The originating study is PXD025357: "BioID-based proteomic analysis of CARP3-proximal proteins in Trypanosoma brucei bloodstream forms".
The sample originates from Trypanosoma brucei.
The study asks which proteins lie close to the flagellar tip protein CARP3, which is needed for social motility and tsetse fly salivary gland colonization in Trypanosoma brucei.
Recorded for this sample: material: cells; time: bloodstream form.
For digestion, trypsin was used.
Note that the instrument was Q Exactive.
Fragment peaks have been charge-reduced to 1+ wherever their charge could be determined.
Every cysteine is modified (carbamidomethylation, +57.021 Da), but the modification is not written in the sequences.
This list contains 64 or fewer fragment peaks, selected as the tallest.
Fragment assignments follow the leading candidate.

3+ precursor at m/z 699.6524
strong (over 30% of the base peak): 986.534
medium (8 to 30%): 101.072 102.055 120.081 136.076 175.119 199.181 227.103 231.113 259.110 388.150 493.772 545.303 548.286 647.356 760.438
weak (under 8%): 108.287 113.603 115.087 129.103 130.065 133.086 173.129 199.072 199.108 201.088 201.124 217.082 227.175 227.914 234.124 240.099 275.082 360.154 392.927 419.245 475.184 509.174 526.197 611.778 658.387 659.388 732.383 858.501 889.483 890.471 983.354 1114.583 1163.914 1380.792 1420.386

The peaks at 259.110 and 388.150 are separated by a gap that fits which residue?
The residue mass of glutamate (E) is 129.043, which matches the gap of 129.040.

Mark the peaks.
101.072 imm(Q), 102.055 imm(E), 120.081 imm(F), 175.119 y1, 199.072 int. ES-H2O, 199.108 int. PE-CO, 217.082 int. ES, 227.103 int. PE, 231.113 a2, 259.110 b2, 275.082 int. CN, 360.154 a3, 388.150 b3, 419.245 y3, 475.184 b4, 493.772 y8++, 548.286 y4, 647.356 y5, 760.438 y6, 889.483 y7, 983.354 b8, 986.534 y8, 1114.583 y9

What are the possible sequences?
[Gln->pyro-Glu]-QFESSCNFQPEIVELMR
Certainty: almost certain, 99%

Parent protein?
Uncharacterized protein (Tb03.3K10.370, Q57V56), residues 775 to 791.

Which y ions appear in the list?
y1, y3, y4, y5, y6, y7, y8 and y9.